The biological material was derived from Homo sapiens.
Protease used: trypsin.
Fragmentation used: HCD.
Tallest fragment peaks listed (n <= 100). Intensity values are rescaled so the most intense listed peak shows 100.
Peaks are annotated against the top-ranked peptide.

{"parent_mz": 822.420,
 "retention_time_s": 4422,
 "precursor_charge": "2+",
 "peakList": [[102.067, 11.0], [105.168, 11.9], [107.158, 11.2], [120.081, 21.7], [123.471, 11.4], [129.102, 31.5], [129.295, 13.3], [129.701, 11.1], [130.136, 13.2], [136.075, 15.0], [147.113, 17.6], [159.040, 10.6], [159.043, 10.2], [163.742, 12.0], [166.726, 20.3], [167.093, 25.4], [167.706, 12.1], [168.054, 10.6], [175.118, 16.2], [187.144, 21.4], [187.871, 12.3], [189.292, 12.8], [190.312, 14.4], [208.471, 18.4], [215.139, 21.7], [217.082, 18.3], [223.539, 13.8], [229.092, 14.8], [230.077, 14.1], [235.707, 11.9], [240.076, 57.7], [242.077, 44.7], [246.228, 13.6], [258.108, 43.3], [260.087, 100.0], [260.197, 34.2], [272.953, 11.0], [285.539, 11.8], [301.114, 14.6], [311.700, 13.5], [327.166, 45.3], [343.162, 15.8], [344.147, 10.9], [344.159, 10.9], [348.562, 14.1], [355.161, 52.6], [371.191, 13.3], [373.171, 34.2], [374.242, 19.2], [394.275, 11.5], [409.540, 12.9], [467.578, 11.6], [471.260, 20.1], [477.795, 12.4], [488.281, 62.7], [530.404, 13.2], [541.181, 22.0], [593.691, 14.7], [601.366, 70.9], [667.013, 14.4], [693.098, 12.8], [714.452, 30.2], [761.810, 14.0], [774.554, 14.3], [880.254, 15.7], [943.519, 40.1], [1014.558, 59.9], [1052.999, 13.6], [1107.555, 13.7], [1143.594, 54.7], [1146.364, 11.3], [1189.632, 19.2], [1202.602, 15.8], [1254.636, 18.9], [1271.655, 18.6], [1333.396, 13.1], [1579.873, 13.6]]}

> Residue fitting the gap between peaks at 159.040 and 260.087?
The interval measures 101.047 and matches threonine (T), residue mass 101.048.

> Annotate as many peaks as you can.
147.113 (y1 +K), 260.197 (y2 +L), 374.242 (y3 +N), 488.281 (y4 +N), 601.366 (y5 +L), 714.452 (y6 +I), 943.519 (y8 +ND), 1014.558 (y9 +A), 1143.594 (y10 +E), 1271.655 (y11 +Q), 159.040 (b1 +[Carbamyl]-D), 260.087 (b2 +T), 373.171 (b3 +L), 129.102 (y1-H2O), 471.260 (y4-NH3), 1254.636 (y11-NH3), 242.077 (b2-H2O), 355.161 (b3-H2O), 187.144 (internal-TL-CO), 215.139 (internal-TL), 229.092 (internal-NN), 230.077 (internal-ND), 258.108 (internal-QE), 301.114 (internal-AND), 343.162 (internal-NDI), 371.191 (internal-LQE)

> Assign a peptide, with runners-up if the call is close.
  [Carbamyl]-DTLQEANDILNNLK, very high, 99%

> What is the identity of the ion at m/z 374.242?
m/z 374.242 is assigned as y3, that is, the last 3 residues (NLK), charge 1+.